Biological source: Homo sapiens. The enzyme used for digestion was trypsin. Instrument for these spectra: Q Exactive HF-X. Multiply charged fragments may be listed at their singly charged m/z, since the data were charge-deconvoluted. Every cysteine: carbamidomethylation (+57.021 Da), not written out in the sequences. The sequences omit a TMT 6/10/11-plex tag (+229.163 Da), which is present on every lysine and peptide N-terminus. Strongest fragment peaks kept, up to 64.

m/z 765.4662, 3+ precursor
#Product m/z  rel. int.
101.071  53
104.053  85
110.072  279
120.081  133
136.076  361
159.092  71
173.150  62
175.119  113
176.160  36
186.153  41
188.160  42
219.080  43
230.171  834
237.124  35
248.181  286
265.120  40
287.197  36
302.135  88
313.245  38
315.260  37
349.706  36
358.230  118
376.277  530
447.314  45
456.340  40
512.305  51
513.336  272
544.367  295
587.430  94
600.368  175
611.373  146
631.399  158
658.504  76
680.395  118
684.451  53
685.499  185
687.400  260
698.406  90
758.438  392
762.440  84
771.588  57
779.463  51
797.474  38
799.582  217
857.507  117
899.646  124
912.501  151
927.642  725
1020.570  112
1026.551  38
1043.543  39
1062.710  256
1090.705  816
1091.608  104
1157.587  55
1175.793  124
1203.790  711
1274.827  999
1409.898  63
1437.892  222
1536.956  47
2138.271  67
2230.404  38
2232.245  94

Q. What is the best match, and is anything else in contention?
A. KVIQYLAYVASSHK (99%)

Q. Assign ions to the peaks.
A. 376.28 is y1, 513.34 is y2, 600.37 is y3, 687.40 is y4, 758.44 is y5, 857.51 is y6, 1020.57 is y7, 1091.61 is y8, 587.43 is b1, 799.58 is b3, 927.64 is b4, 1090.71 is b5, 1203.79 is b6, 1274.83 is b7, 1437.89 is b8, 1536.96 is b9, 658.50 is a2, 771.59 is a3, 899.65 is a4, 1062.71 is a5, 1175.79 is a6, 1409.90 is a8, 101.07 is Q immonium, 110.07 is H immonium, 136.08 is Y immonium, 230.17 is cleaved tag

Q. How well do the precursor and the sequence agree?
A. The deviation from the calculated m/z of 765.4662 is 0.0 ppm.

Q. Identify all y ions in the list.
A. y1, y2, y3, y4, y5, y6, y7 and y8.

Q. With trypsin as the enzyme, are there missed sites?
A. Yes, 1: after K1.